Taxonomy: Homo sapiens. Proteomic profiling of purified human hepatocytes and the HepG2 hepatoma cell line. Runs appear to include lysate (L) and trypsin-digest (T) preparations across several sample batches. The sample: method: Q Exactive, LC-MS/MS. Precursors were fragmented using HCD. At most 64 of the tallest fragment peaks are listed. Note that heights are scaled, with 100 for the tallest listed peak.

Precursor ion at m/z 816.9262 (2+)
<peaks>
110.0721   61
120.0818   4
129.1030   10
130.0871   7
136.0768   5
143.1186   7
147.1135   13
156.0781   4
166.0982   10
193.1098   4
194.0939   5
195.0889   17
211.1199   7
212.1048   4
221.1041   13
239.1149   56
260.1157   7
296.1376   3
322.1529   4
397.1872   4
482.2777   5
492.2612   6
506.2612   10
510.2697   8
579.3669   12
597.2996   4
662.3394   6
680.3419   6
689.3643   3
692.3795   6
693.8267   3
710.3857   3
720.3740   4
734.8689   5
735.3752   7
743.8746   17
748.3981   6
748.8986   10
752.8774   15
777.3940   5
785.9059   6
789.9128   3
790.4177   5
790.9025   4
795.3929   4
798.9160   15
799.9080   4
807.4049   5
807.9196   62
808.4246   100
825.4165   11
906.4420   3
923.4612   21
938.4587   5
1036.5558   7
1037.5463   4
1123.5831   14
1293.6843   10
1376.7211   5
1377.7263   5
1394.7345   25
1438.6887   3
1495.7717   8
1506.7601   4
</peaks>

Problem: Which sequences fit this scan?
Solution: HTTGLSLN(deam)NDRLYK
Certainty: almost certain, 99%

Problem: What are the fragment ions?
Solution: y1 +K at 147.1135; y4 +RLY at 579.3669; y6 +ND at 808.4246; y7 +N(deam) at 923.4612; y8 +L at 1036.5558; y9 +S at 1123.5831; y11 +GL at 1293.6843; y12 +T at 1394.7345; y13 +T at 1495.7717; y13 2+ at 748.3981; b2 +HT at 239.1149; b4 +TG at 397.1872; b5 +L at 510.2697; b6 +S at 597.2996; b7 +L at 710.3857; b8 +N(deam) at 825.4165; b12 2+ at 662.3394; b13 2+ +Y at 743.8746; y1-H2O at 129.1030; y1-NH3 at 130.0871; y6-H2O at 790.4177; y7-NH3 at 906.4420; y12-H2O at 1376.7211; y12-NH3 at 1377.7263; y12-NH3 2+ at 689.3643; b2-H2O at 221.1041; b3-H2O at 322.1529; b5-H2O at 492.2612; b7-H2O at 692.3795; b8-H2O at 807.4049; b13-H2O 2+ at 734.8689; a2 at 211.1199; a5 at 482.2777; precursor-H2O 2+ at 807.9196; imm(H) at 110.0721; imm(Y) at 136.0768; b13-H2O 2+ iso1 at 735.3752; y13 2+ iso1 at 748.8986

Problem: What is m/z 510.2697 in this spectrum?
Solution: Peak at m/z 510.2697, assigned b5: the first 5 residues (HTTGL), charge 1+.